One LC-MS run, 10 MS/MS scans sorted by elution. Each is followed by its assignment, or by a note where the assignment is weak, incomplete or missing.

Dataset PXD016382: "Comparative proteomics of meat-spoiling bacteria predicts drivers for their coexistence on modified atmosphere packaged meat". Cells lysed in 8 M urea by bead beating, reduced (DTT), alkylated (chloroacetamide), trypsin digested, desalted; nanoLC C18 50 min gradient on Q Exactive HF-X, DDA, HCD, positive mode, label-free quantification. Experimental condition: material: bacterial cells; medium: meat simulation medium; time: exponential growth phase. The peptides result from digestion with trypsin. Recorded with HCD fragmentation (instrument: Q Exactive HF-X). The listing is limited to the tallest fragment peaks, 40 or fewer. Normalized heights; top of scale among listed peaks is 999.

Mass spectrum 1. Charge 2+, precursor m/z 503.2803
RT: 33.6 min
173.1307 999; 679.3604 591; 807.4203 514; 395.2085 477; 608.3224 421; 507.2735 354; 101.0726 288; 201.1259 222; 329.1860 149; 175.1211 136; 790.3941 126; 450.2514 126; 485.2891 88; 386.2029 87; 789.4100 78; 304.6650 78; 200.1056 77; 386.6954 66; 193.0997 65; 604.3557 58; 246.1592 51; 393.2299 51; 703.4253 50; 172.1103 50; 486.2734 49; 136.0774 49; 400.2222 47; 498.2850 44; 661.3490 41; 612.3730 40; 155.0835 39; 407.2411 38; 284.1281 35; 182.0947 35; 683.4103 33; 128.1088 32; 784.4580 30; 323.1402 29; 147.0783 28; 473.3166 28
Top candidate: SSQVMVQVK - probable
Peak assignments:
473.3166: y_4+
604.3557: y_5+
703.4253: y_6+
147.0783: a_2+

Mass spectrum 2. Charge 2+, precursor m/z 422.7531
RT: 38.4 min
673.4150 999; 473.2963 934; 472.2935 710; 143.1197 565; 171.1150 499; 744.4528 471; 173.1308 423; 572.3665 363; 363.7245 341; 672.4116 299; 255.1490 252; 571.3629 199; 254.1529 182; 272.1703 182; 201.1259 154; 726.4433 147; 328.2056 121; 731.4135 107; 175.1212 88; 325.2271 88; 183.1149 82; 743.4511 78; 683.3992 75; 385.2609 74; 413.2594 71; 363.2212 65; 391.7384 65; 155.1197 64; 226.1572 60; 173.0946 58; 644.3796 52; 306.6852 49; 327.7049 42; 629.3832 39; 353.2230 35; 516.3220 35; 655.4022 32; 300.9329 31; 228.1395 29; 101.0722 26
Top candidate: ISQDILR - probable
Peak assignments:
175.1212: y_1+
516.3220: y_4+
644.3796: y_5+
731.4135: y_6+
201.1259: b_2+
183.1149: b_2-H2O+
173.1308: a_2+
101.0722: imm. Q
Apparently also in the isolation window: VATVSLPR (2+), giving b_2+ 171.1150, y_3+ 385.2609, y_4+ 472.2935, y_5+ 571.3629, y_6+ 672.4116, y_7+ 743.4511

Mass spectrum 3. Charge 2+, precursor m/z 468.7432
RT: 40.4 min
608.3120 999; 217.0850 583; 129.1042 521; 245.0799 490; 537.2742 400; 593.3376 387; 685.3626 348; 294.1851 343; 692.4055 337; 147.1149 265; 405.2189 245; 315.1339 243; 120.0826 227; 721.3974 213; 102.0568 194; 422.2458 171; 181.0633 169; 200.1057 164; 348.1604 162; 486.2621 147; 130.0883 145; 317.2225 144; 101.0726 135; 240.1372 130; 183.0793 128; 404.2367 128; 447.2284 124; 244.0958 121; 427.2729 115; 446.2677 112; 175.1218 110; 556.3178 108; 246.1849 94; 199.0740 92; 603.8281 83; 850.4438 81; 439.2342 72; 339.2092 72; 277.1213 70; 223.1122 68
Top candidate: DEVFEAVK - secure
Peak assignments:
147.1149: y_1+
246.1849: y_2+
317.2225: y_3+
446.2677: y_4+
593.3376: y_5+
692.4055: y_6+
245.0799: b_2+
129.1042: y_1-H2O+
130.0883: y_1-NH3+
217.0850: a_2+
348.1604: int FEA
447.2284: int VFEA
102.0568: imm. E
120.0826: imm. F
Apparently also in the isolation window: AQKVEEIADQFK (3+), giving b_2+ 200.1057, y_2+ 294.1851, y_3+ 422.2458, b_4+ 427.2729, y_4+ 537.2742, b_5+ 556.3178, y_5+ 608.3120, b_6+ 685.3626, y_6+ 721.3974, y_7+ 850.4438

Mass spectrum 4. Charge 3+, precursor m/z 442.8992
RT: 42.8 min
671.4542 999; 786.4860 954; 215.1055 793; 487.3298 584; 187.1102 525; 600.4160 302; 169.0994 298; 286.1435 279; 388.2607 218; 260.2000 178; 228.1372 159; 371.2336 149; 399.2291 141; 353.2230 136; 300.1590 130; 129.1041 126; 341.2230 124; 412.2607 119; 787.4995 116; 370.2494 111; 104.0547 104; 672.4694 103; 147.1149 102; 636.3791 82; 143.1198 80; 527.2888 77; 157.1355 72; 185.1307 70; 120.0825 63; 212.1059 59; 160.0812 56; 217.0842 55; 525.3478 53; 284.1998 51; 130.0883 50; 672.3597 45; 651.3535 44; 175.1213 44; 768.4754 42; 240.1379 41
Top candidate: MTDTEIFDKVK - uncertain
Peak assignments:
147.1149: y_1+
636.3791: y_5+
130.0883: y_1-NH3+
104.0547: imm. M
120.0825: imm. F

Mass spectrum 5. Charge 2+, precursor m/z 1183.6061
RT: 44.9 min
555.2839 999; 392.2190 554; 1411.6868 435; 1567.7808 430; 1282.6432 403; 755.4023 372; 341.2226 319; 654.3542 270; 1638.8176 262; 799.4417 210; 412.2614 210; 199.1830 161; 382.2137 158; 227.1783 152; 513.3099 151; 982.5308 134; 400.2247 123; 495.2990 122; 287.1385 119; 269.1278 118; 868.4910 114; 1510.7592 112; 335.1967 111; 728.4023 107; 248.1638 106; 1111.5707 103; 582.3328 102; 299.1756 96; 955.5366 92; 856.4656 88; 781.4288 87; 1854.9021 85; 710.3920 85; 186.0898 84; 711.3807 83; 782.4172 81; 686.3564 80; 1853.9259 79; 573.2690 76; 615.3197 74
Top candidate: IINATSQAGVEGNENLTVYGSTK - secure
Peak assignments:
248.1638: y_2+
335.1967: y_3+
392.2190: y_4+
555.2839: y_5+
654.3542: y_6+
755.4023: y_7+
868.4910: y_8+
982.5308: y_9+
1111.5707: y_10+
1282.6432: y_12+
1411.6868: y_13+
1510.7592: y_14+
1567.7808: y_15+
1638.8176: y_16+
1853.9259: y_18+
227.1783: b_2+
341.2226: b_3+
412.2614: b_4+
513.3099: b_5+
728.4023: b_7+
799.4417: b_8+
856.4656: b_9+
955.5366: b_10+
495.2990: b_5-H2O+
582.3328: b_6-H2O+
710.3920: b_7-H2O+
711.3807: b_7-NH3+
781.4288: b_8-H2O+
782.4172: b_8-NH3+
199.1830: a_2+
186.0898: int NA
269.1278: int NAT-H2O
287.1385: int NAT
299.1756: int INA
400.2247: int INAT

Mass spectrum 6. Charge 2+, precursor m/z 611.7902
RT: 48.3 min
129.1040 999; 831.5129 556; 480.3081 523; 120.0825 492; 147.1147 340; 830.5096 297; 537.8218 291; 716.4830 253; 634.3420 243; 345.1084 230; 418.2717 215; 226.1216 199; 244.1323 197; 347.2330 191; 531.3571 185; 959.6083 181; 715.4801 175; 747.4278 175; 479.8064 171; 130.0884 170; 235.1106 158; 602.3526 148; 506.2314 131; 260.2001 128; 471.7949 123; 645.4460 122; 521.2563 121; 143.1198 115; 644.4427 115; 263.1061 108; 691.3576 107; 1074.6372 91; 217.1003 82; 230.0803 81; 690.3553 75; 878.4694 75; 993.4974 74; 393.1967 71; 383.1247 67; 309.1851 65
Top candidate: DNDMLLQSMR - probable
Peak assignments:
393.1967: y_3+
521.2563: y_4+
634.3420: y_5+
747.4278: y_6+
878.4694: y_7+
993.4974: y_8+
230.0803: b_2+
345.1084: b_3+

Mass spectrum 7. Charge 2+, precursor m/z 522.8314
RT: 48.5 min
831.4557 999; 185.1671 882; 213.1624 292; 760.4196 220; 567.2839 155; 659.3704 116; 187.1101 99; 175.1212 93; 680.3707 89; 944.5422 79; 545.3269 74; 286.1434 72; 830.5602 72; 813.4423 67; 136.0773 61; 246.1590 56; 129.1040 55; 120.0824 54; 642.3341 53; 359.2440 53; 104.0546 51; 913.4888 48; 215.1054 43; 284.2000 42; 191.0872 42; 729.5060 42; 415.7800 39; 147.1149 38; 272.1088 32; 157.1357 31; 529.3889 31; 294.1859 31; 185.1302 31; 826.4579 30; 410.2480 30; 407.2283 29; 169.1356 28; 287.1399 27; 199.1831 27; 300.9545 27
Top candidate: DVTSLLLKR - probable
Peak assignments:
175.1212: y_1+
529.3889: y_4+
729.5060: y_6+
830.5602: y_7+
415.7800: y_7++
215.1054: b_2+
187.1101: a_2+
Apparently also in the isolation window: VIATNWLAR (2+), giving b_2+ 213.1624, y_2+ 246.1590, b_3+ 284.2000, y_3+ 359.2440, y_4+ 545.3269, y_5+ 659.3704, y_6+ 760.4196, y_7+ 831.4557, y_8+ 944.5422

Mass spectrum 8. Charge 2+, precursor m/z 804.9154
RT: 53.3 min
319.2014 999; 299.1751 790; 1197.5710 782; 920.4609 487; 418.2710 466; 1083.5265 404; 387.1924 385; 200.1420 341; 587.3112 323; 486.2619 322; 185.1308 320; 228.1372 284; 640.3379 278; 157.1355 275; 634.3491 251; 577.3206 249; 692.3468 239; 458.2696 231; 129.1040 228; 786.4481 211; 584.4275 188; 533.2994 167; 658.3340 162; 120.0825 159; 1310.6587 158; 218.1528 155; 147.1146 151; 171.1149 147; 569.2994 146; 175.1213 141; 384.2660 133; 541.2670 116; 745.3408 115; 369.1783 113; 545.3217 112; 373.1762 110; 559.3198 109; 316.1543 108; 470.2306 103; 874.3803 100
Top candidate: ALNINYDIDATMVR - secure
Peak assignments:
175.1213: y_1+
577.3206: y_5+
692.3468: y_6+
920.4609: y_8+
1083.5265: y_9+
1197.5710: y_10+
1310.6587: y_11+
185.1308: b_2+
299.1751: b_3+
157.1355: a_2+

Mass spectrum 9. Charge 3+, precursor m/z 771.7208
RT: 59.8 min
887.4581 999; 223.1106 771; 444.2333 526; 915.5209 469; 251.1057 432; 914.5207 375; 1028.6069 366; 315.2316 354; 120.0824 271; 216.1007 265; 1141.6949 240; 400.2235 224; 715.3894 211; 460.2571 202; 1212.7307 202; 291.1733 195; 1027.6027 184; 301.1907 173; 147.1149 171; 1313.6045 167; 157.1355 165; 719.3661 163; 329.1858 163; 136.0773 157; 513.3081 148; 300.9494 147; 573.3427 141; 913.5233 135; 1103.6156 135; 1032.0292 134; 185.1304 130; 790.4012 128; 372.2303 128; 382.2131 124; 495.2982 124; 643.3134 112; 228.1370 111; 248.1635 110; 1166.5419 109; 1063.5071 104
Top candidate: SYLNFFEHQFLPAADDAVTK - probable
Peak assignments:
147.1149: y_1+
248.1635: y_2+
719.3661: y_7+
790.4012: y_8+
887.4581: y_9+
444.2333: y_9++
1032.0292: y_18++
251.1057: b_2+
1166.5419: b_9+
1313.6045: b_10+
223.1106: a_2+
228.1370: int LN
120.0824: imm. F
136.0773: imm. Y

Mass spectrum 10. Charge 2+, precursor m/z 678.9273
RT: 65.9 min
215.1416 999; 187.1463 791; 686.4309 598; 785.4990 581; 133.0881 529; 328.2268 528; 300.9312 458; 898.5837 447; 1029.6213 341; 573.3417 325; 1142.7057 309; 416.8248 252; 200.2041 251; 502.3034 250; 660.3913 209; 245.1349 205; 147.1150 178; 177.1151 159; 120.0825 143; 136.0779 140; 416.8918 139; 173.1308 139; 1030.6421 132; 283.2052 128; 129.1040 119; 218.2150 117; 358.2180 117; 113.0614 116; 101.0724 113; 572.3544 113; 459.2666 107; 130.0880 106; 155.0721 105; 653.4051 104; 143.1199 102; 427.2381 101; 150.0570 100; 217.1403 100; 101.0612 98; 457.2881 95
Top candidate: TLLMLVLANQLK - secure
Peak assignments:
147.1150: y_1+
502.3034: y_4+
573.3417: y_5+
686.4309: y_6+
785.4990: y_7+
898.5837: y_8+
1029.6213: y_9+
1142.7057: y_10+
215.1416: b_2+
328.2268: b_3+
459.2666: b_4+
572.3544: b_5+
129.1040: y_1-H2O+
130.0880: y_1-NH3+
653.4051: b_6-H2O+
187.1463: a_2+
217.1403: int LM-CO
245.1349: int LM
358.2180: int LLM
427.2381: int LANQ
457.2881: int LMLV
101.0724: imm. Q